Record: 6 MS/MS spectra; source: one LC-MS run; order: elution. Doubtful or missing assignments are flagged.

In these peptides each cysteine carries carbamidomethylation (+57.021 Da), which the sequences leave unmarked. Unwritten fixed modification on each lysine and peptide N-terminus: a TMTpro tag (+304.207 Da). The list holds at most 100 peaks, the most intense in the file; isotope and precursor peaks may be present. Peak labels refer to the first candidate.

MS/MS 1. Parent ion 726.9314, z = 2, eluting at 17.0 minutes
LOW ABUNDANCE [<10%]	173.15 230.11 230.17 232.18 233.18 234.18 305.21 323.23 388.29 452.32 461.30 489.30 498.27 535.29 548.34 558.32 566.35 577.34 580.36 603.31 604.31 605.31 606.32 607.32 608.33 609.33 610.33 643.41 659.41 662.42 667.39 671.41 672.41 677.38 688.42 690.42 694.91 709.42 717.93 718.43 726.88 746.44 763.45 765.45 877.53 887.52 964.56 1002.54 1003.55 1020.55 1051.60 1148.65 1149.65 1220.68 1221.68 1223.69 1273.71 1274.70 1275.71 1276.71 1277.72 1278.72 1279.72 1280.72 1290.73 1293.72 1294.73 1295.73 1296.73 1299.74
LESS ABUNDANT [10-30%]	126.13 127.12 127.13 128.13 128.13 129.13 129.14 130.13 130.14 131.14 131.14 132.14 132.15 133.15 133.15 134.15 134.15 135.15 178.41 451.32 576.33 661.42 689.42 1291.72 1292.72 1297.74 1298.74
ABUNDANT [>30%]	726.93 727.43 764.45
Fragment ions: tag reporter (126.13); tag reporter (127.12); tag reporter (127.13); tag reporter (128.13); tag reporter (128.13); tag reporter (129.13); tag reporter (129.14); tag reporter (130.13); tag reporter (130.14); tag reporter (131.14); tag reporter (131.14); tag reporter (132.14); tag reporter (132.15); tag reporter (133.15); tag reporter (133.15); tag reporter (134.15); tag reporter (134.15); tag reporter (135.15); whole tag (305.21); y1 (451.32); y1 isotope (452.32); a2 (461.30); b2 (489.30); a3 (548.34); b3-H2O (558.32); y2 (566.35); b3 (576.33); b3 isotope (577.34); a4 (661.42); a4 isotope (662.42); y3 (667.39); b4-H2O (671.41); b4-H2O isotope (672.41); b4 (689.42); b4 isotope (690.42); precursor-H2O++ (717.93); precursor-H2O++ isotope (718.43); precursor++ (726.93); precursor++ isotope (727.43); y4-H2O (746.44); y4 (764.45); y4 isotope (765.45); y5 (877.53); b6 (887.52); y6 (964.56); b7 (1002.54); b7 isotope (1003.55); y7 (1051.60)
Assignment: PSSIPTDK
Estimated confidence: very high, 99%
Runners-up: none in contention
Formula: C52[13C]14H111N11[15N]4O20 | Explained intensity: 81% | Stretches of unproven order: none

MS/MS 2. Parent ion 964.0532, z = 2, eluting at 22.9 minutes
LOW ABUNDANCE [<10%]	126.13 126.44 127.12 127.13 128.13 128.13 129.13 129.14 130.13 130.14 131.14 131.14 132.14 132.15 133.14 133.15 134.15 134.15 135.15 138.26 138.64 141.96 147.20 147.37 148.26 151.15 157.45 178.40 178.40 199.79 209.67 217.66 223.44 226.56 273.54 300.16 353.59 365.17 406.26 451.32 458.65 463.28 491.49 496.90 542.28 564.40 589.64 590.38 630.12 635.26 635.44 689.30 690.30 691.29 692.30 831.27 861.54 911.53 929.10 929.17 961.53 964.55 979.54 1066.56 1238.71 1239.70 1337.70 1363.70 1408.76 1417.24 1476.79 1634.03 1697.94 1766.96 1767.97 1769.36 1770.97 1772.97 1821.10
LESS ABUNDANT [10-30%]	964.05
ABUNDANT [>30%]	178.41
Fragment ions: tag reporter (126.13); tag reporter (127.12); tag reporter (127.13); tag reporter (128.13); tag reporter (128.13); tag reporter (129.13); tag reporter (129.14); tag reporter (130.13); tag reporter (130.14); tag reporter (131.14); tag reporter (131.14); tag reporter (132.14); tag reporter (132.15); tag reporter (133.14); tag reporter (133.15); tag reporter (134.15); tag reporter (134.15); tag reporter (135.15); b1 (406.26); y1 (451.32); y2 (564.40); b3 (590.38); y3 (635.44); y5 (861.54); b7-H2O (961.53); precursor++ (964.05); precursor++ isotope (964.55); b7 (979.54); b8 (1066.56); b11 (1363.70); y11 (1408.76); b12 (1476.79)
Assignment: TLASSSQSPEAIK
Estimated confidence: high, 90%
Runners-up: none in contention
Formula: C71[13C]14H145N17[15N]4O28 | Explained intensity: 32% | Stretches of unproven order: S4-Q7, P9-E10

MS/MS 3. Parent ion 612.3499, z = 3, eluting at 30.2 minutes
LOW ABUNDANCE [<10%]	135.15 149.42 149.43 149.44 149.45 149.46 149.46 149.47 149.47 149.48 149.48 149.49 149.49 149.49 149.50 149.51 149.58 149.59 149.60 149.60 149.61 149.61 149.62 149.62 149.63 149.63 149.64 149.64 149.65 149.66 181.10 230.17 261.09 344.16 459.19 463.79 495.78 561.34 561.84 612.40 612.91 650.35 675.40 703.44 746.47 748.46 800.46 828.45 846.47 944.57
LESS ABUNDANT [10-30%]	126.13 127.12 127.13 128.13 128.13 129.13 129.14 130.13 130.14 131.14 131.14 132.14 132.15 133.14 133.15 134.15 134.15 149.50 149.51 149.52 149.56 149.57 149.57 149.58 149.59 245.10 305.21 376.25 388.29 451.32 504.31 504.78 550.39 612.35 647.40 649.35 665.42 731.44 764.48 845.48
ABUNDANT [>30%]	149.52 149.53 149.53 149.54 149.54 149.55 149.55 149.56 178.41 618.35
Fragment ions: no ion series assigned
Assignment: no confident match

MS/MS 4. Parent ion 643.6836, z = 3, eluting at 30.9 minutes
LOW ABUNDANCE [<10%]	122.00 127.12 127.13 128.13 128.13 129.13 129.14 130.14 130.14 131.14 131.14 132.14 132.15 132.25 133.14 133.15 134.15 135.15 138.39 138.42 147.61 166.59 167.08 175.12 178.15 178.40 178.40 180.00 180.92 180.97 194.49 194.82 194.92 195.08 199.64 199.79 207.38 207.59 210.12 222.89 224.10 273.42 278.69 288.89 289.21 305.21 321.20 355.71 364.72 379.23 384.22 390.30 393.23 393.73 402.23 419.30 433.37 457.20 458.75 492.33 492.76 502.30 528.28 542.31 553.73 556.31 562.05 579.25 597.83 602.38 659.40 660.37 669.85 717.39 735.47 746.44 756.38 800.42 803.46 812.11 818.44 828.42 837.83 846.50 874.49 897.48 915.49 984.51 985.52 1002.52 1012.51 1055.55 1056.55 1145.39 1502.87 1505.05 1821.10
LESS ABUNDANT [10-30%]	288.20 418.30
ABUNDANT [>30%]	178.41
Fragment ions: tag reporter (127.12); tag reporter (127.13); tag reporter (128.13); tag reporter (128.13); tag reporter (129.13); tag reporter (129.14); tag reporter (130.14); tag reporter (130.14); tag reporter (131.14); tag reporter (131.14); tag reporter (132.14); tag reporter (132.15); tag reporter (133.14); tag reporter (133.15); tag reporter (134.15); tag reporter (135.15); y1 (175.12); y2 (288.20); y2 isotope (289.21); whole tag (305.21); a1 (390.30); b1 (418.30); b1 isotope (419.30); int. PSGSGA (457.20); y10++ (492.76); y4 (502.30); y11++ (528.28); y5-NH3 (556.31); b3 (602.38); b4 (659.40); y6 (660.37); y7 (717.39); b5 (746.44); y17++ (756.38); y8-H2O (800.42); b6 (803.46); y8 (818.44); a7 (846.50); b7 (874.49); y9-H2O (897.48); y9 (915.49); y10 (984.51); y10 isotope (985.52); y11 (1055.55); y11 isotope (1056.55)
Assignment: LPSGSGAAS(-h2o)PTGSAVDIR
Estimated confidence: high, 85%
Runners-up: none in contention
Formula: C76[13C]7H138N22[15N]2O28 | Explained intensity: 41% | Stretches of unproven order: P2-S3, S13-A14, V15-D16

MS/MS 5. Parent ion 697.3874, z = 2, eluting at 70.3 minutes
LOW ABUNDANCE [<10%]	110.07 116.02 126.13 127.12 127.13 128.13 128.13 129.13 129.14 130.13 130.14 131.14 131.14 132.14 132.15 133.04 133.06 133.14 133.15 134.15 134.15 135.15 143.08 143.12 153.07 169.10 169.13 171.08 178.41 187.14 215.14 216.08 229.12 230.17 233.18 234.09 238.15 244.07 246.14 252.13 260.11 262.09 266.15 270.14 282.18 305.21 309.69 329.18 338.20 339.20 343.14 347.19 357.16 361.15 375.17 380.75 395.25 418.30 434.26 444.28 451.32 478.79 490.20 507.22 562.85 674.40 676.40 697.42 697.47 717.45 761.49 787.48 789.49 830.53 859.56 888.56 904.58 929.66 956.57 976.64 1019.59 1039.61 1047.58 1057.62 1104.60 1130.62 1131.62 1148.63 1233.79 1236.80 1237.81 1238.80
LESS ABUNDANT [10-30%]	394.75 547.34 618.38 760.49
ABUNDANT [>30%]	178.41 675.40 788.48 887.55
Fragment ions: tag reporter (126.13); tag reporter (127.12); tag reporter (127.13); tag reporter (128.13); tag reporter (128.13); tag reporter (129.13); tag reporter (129.14); tag reporter (130.13); tag reporter (130.14); tag reporter (131.14); tag reporter (131.14); tag reporter (132.14); tag reporter (132.15); immonium C(cam) (133.04); tag reporter (133.14); tag reporter (133.15); tag reporter (134.15); tag reporter (134.15); tag reporter (135.15); int. TL-CO (187.14); int. TL (215.14); y2-NH3 (229.12); int. CT-CO (234.09); int. CT-H2O (244.07); y2 (246.14); int. VC (260.11); int. CT (262.09); whole tag (305.21); y3-H2O (329.18); int. VCT-H2O (343.14); y3 (347.19); int. CTL-H2O (357.16); int. VCT (361.15); int. CTL (375.17); b1 (434.26); y4-NH3 (490.20); y4 (507.22); b2 (547.34); b3 (618.38); b4 (675.40); b4 isotope (676.40); a5 (760.49); a5 isotope (761.49); b5 (788.48); b5 isotope (789.49); a6 (859.56); b6 (887.55); b6 isotope (888.56); a7 (1019.59); b7 (1047.58); b8-H2O (1130.62); b8-H2O isotope (1131.62); b8 (1148.63)
Assignment: ELAGIVCTLN
Estimated confidence: very high, 99%
Runners-up: none in contention
Formula: C54[13C]7H105N13[15N]2O19S | Explained intensity: 77% | Stretches of unproven order: L9-N10

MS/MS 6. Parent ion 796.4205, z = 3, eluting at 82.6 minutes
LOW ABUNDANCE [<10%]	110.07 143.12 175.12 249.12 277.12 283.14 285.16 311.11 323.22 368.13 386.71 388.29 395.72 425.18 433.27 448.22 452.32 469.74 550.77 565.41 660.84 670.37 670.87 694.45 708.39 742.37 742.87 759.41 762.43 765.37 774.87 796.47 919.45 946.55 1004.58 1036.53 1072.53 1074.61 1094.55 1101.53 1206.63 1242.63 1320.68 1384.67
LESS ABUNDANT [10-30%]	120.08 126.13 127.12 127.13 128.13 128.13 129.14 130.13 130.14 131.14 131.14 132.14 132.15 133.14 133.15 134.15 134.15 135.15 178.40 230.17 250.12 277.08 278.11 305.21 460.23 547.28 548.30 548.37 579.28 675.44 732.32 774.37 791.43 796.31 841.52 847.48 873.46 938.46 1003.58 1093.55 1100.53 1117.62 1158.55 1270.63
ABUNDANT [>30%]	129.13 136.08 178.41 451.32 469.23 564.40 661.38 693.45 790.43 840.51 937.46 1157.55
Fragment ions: immonium F (120.08); tag reporter (126.13); tag reporter (127.12); tag reporter (127.13); tag reporter (128.13); tag reporter (128.13); tag reporter (129.13); tag reporter (129.14); tag reporter (130.13); tag reporter (130.14); tag reporter (131.14); tag reporter (131.14); tag reporter (132.14); tag reporter (132.15); tag reporter (133.14); tag reporter (133.15); tag reporter (134.15); tag reporter (134.15); tag reporter (135.15); immonium Y (136.08); int. FE-CO (249.12); int. NY-CO (250.12); int. EM(ox) (277.08); int. FE (277.12); int. NY (278.11); int. GIN (285.16); whole tag (305.21); int. M(ox)Y (311.11); int. M(ox)YG (368.13); int. NYF (425.18); b1 (433.27); int. YGIN (448.22); y1 (451.32); y1 isotope (452.32); b2 (548.30); y2 (564.40); y2 isotope (565.41); b3 (661.38); y3-H2O (675.44); y3 (693.45); y3 isotope (694.45); a4 (762.43); b4 (790.43); b4 isotope (791.43); y4 (840.51); y4 isotope (841.52); b5-CH4SO (873.46); b5-H2O (919.45); b5 (937.46); b5 isotope (938.46); y5 (1003.58); y5 isotope (1004.58); b6-CH4SO (1036.53); a6 (1072.53); b7-CH4SO (1093.55); b7-CH4SO isotope (1094.55); b6 (1100.53); b6 isotope (1101.53); y6 (1117.62); b7 (1157.55); b7 isotope (1158.55); b8-CH4SO (1206.63); a8 (1242.63); b8 (1270.63); b9-CH4SO (1320.68); b9 (1384.67)
Assignment: QDLEM(ox)YGINYFEIK
Estimated confidence: very high, 99%
Runners-up: none in contention
Formula: C97[13C]14H169N19[15N]4O32S | Explained intensity: 77% | Stretches of unproven order: none

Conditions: Biological source: Homo sapiens. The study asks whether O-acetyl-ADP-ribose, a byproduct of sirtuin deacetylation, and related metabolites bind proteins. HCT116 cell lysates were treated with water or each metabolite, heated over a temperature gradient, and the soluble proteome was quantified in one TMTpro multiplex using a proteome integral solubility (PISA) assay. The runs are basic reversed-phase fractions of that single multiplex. Recorded for this sample: strain: HCT116; material: cell lysate; extract: soluble fraction after 48-58 °C heat gradient; multiplexed treatments: water control, O-acetyl-ADP-ribose, ADP-ribose, nicotinamide, NAD, AMP (1 mM each). Digestion enzyme: trypsin. Note that the data were acquired on Orbitrap Fusion Lumos with HCD fragmentation.